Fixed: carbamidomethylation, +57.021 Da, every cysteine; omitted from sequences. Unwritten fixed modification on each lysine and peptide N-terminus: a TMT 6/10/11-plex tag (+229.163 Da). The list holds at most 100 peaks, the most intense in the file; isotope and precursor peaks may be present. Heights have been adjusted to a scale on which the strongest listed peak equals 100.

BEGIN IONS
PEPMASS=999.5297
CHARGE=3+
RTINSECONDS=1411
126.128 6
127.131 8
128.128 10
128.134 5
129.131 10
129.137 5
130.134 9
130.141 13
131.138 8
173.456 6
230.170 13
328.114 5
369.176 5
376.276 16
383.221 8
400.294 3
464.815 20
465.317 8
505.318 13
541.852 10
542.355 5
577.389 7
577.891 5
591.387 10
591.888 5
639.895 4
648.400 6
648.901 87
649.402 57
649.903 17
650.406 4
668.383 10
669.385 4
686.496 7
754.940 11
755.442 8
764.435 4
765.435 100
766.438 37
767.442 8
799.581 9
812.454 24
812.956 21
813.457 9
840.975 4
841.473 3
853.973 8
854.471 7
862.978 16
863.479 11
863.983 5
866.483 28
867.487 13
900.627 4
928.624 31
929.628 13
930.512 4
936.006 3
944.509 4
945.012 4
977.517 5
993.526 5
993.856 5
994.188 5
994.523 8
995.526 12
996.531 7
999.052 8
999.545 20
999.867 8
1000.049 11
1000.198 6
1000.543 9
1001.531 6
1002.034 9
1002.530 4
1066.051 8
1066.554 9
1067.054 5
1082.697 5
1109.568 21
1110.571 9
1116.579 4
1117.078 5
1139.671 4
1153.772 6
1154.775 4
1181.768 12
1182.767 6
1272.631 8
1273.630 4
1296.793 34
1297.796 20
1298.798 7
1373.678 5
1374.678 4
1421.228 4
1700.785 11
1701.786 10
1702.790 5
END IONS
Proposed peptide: VKIEPGVDPDDTYNETPYEK
Estimated confidence: 0.99
Chemical formula: C126[13C]12H213N26[15N]3O44 | Monoisotopic mass: 2995.5635 Da | Error: +1.3 ppm | Matched intensity: 90% | Cleavages seen: 16 of 19 | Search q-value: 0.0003 | Source protein: Aminopeptidase B (RNPEP, Q9H4A4) | Species: Homo sapiens | Measured neutral mass: 2995.567 Da | Order not shown by the fragments: V1-K2, P5-G6, P9-D10
Peak annotations: 126.128 (tag reporter), 127.131 (tag reporter), 128.128 (tag reporter), 128.134 (tag reporter), 129.131 (tag reporter), 129.137 (tag reporter), 130.134 (tag reporter), 130.141 (tag reporter), 131.138 (tag reporter), 230.170 (intact tag), 328.114 (DPD internal), 369.176 (PGVD internal), 376.276 (y1), 383.221 (y4 2+), 400.294 (b3 2+), 464.815 (b4 2+), 465.317 (b4 2+ iso1), 505.318 (y2), 541.852 (b6 2+), 542.355 (b6 2+ iso1), 591.387 (b7 2+), 591.888 (b7 2+ iso1), 639.895 (b8-H2O 2+), 648.901 (b8 2+), 649.402 (b8 2+ iso1), 649.903 (b8 2+ iso2), 650.406 (b8 2+ iso3), 668.383 (y3), 669.385 (y3 iso1), 686.496 (b2), 754.940 (b10 2+), 755.442 (b10 2+ iso1), 765.435 (y4), 766.438 (y4 iso1), 767.442 (y4 iso2), 799.581 (b3), 812.454 (b11 2+), 812.956 (b11 2+ iso1), 813.457 (b11 2+ iso2), 853.973 (b12-H2O 2+), 854.471 (b12-H2O 2+ iso1), 862.978 (b12 2+), 863.479 (b12 2+ iso1), 863.983 (b12 2+ iso2), 866.483 (y5), 867.487 (y5 iso1), 900.627 (a4), 928.624 (b4), 929.628 (b4 iso1), 944.509 (b13 2+), 945.012 (b13 2+ iso1), 977.517 (y6-H2O), 993.526 (parent-H2O 3+), 993.856 (parent-H2O 3+ iso1), 994.188 (parent-H2O 3+ iso2), 994.523 (parent-H2O 3+ iso3), 995.526 (y6), 996.531 (y6 iso1), 1001.531 (b14 2+), 1002.034 (b14 2+ iso1), 1002.530 (b14 2+ iso2), 1066.051 (b15 2+), 1066.554 (b15 2+ iso1), 1067.054 (b15 2+ iso2), 1082.697 (b6), 1109.568 (y7), 1110.571 (y7 iso1), 1116.579 (b16 2+), 1117.078 (b16 2+ iso1), 1153.772 (a7), 1154.775 (a7 iso1), 1181.768 (b7), 1182.767 (b7 iso1), 1272.631 (y8), 1273.630 (y8 iso1), 1296.793 (b8), 1297.796 (b8 iso1), 1298.798 (b8 iso2), 1373.678 (y9), 1374.678 (y9 iso1), 1700.785 (y12), 1701.786 (y12 iso1), 1702.790 (y12 iso2)

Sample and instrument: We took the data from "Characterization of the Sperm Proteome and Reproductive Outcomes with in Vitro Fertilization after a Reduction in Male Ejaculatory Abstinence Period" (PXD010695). The biological source of the sample is Homo sapiens. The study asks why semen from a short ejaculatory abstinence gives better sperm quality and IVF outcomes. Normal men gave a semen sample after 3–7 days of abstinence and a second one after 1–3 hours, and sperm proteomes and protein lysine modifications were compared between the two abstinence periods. Experimental condition: material: sperm from semen; clinical group: normal. The peptides result from digestion with trypsin. Instrument = Orbitrap Fusion; fragmentation = HCD.